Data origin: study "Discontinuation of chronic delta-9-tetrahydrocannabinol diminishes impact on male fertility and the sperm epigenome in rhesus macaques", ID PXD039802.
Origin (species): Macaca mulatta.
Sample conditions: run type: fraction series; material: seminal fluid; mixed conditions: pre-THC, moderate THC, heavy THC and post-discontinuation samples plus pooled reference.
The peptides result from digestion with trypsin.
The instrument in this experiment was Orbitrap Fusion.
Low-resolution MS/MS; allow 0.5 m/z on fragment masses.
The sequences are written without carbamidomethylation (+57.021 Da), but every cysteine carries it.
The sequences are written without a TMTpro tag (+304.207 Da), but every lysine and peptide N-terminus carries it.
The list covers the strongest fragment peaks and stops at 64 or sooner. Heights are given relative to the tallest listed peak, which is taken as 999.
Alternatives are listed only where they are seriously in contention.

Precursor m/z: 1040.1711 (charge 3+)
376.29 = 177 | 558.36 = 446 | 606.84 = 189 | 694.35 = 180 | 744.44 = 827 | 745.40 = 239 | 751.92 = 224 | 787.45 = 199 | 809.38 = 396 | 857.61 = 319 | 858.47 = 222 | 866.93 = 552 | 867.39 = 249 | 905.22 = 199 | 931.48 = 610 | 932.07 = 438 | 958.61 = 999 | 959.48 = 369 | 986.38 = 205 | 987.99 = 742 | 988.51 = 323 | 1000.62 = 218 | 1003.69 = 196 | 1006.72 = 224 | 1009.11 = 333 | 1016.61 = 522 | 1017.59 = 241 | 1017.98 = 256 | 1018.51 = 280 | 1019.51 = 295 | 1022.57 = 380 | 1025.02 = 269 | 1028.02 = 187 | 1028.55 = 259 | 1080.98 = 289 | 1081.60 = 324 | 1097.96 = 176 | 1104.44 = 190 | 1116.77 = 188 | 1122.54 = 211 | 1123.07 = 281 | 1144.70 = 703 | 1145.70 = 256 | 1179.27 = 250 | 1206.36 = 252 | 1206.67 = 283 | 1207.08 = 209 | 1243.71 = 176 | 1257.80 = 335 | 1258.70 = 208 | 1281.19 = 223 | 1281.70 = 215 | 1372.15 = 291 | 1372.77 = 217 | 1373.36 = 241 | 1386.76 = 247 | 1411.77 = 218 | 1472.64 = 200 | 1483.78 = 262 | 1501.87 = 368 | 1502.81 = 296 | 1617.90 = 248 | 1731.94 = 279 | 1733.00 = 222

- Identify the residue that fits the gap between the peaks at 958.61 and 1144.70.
  The difference is 186.09, which corresponds to tryptophan (W), residue mass 186.08.

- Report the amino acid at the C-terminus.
  Arginine, i.e. R.

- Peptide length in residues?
  27 residues long.

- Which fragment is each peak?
  y5 558.36 | y7 +GE 744.44 | y8 +L 857.61 | y9 +T 958.61 | y10 +W 1144.70 | y11 +L 1257.80 | y12 +E 1386.76 | y13 +D 1501.87 | y15 +DD 1731.94 | y26++ 1372.15 | b1 +A 376.29 | b6 787.45 | b9 +GGD 1016.61 | b14 1617.90 | b16++ +DE 931.48 | b17++ +L 987.99 | b18++ +W 1080.98 | b22++ 1281.19 | b26++ 1472.64 | y13-H2O 1483.78 | b20-H2O++ 1179.27 | b12++ or y12++ 694.35 | b14++ or y14++ 809.38 | y7 isotope 745.40 | y8 isotope 858.47 | y9 isotope 959.48 | b9 isotope 1017.59 | y10 isotope 1145.70 | y11 isotope 1258.70 | y15 isotope 1733.00

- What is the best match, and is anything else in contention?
  - APGTGVGGDSHFDDDELWTLGEGQVVR (0.99)

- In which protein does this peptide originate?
  72 kDa type IV collagenase (MMP2, H9Z1R6), residues 196 to 222 (not unique: other genes encoding it, 1).